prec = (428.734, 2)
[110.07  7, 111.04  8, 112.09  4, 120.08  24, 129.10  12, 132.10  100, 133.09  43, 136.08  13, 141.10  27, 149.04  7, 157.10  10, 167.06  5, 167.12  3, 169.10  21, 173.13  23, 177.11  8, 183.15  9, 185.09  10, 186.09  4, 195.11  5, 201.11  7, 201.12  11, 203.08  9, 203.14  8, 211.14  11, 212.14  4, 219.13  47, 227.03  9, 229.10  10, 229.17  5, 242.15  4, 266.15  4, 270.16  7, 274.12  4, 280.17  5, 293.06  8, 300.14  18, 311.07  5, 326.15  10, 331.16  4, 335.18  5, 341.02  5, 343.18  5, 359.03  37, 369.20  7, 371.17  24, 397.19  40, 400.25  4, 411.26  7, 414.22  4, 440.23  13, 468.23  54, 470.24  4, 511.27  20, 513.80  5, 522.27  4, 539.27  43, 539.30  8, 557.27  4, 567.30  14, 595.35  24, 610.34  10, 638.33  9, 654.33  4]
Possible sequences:
* APPMAAVSL - 98%
Bonds covered: 7 of 8; Protein's organism: Homo sapiens; Neutral mass: 855.453 Da
Annotated peaks:
- y1+, 132.10
- y2+, 219.13
- b2+, 169.10
- b3+, 266.15
- b4+, 397.19
- b5+, 468.23
- b6+, 539.27
- b7+, 638.33
- y2-H2O+, 201.12
- a2+, 141.10
- a4+, 369.20
- a5+, 440.23
- a6+, 511.27
- a7+, 610.34
- internal PP-CO, 167.12
- internal PP, 195.11
- internal PM-CO, 201.11
- internal PM, 229.10
- internal AAV, 242.15
- internal MAA, 274.12
- internal PMA, 300.14
- internal PPM, 326.15
- internal PMAA, 371.17
- internal PMAAV, 470.24
- internal PMAAVS, 557.27
- internal PPMAAV, 567.30

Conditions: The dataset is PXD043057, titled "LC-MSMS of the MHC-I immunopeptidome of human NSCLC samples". The analysed material came from Homo sapiens. The sample: material: lung tumor tissue; clinical group: non-small cell lung carcinoma; extract: MHC class I immunoprecipitation (W6/32), eluted peptides. No protease was used to prepare these peptides. The data come from orbitrap.